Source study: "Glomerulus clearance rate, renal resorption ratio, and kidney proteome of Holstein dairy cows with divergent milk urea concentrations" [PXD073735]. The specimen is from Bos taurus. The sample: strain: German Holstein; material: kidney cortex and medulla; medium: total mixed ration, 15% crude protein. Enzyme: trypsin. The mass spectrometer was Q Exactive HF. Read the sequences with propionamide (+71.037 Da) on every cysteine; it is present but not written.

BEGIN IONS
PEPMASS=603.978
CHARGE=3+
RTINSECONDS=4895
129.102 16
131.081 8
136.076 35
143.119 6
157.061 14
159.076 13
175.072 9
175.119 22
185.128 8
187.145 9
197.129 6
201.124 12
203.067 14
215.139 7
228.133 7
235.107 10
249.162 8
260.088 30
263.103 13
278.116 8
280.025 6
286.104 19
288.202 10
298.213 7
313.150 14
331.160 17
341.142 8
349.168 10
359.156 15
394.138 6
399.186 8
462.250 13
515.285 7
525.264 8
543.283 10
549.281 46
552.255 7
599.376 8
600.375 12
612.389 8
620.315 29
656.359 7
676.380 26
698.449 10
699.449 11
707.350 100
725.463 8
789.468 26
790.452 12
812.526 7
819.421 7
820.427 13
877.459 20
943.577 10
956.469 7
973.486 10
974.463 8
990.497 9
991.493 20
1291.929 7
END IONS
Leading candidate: SDGVLALYNGLSASLCR (confidence 99%)
PTMs: only the fixed ones
Chemical formula: C77H128N22O26S
Calculated mass: 1808.9091 Da
Explained intensity: 62%
Bonds covered: 14 of 16
Protein: Mitochondrial dicarboxylate carrier (SLC25A10, A0AAA9TQD3)
Residues whose order the peaks leave open: S1-D2, L5-A6
Labelled peaks: 175.12 = y1, 349.17 = y2, 462.25 = y3, 549.28 = y4, 620.32 = y5, 707.35 = y6, 820.43 = y7, 877.46 = y8, 991.49 = y9, 203.07 = b2, 260.09 = b3, 359.16 = b4, 543.28 = b6, 656.36 = b7, 819.42 = b8, 990.50 = b10, 973.49 = y9-H2O, 974.46 = y9-NH3, 341.14 = b4-H2O, 525.26 = b6-H2O, 175.07 = a2, 331.16 = a4, 515.29 = a6, 131.08 = internal SA-CO, 159.08 = internal SA, 185.13 = internal LA, 201.12 = internal LS, 278.12 = internal YN, 298.21 = internal LAL, 136.08 = imm(Y)